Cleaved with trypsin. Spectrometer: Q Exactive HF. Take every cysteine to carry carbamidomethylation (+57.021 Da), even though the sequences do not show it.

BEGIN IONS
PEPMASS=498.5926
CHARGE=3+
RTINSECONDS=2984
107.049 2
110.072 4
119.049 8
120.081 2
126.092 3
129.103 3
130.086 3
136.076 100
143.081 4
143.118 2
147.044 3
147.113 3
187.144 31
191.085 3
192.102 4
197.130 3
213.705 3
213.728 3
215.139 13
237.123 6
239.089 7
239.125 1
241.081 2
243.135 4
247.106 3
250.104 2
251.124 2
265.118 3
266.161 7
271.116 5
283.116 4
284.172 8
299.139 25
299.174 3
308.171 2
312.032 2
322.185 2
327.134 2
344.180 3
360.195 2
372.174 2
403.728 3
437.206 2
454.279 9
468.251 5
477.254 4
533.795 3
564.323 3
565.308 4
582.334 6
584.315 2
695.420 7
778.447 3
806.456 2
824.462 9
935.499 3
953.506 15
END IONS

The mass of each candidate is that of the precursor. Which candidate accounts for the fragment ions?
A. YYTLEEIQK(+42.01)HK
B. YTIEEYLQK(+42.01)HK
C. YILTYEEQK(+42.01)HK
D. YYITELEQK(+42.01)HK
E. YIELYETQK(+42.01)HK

A - YYTLEEIQK(+42.01)HK. Counting the matched b and y ions gives 11 for A, 6 for B, 4 for C, 9 for D and 4 for E.

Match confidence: firm
What each peak is: 110.072 Imm-H, 126.092 Imm-K(ac)-NH3, 129.103 y1-H2O, 130.086 y1-NH3, 136.076 Imm-Y, 143.118 Imm-K(ac), 147.113 y1, 187.144 internal TL-CO, 197.130 internal TL-H2O, 215.139 internal TL, 237.123 internal YT-CO, 243.135 internal LE, 247.106 internal YT-H2O, 265.118 internal YT, 266.161 y2-H2O, 284.172 y2, 299.139 a2, 299.174 internal QK(+42.01), 308.171 internal K(+42.01)H, 327.134 b2, 344.180 internal TLE, 372.174 internal LEE, 403.728 y6-H2O(2+), 454.279 y3, 468.251 y7-H2O(2+), 477.254 y7(2+), 533.795 y8(2+), 564.323 y4-H2O, 565.308 y4-NH3, 582.334 y4, 584.315 y9(2+), 695.420 y5, 806.456 y6-H2O, 824.462 y6, 935.499 y7-H2O, 953.506 y7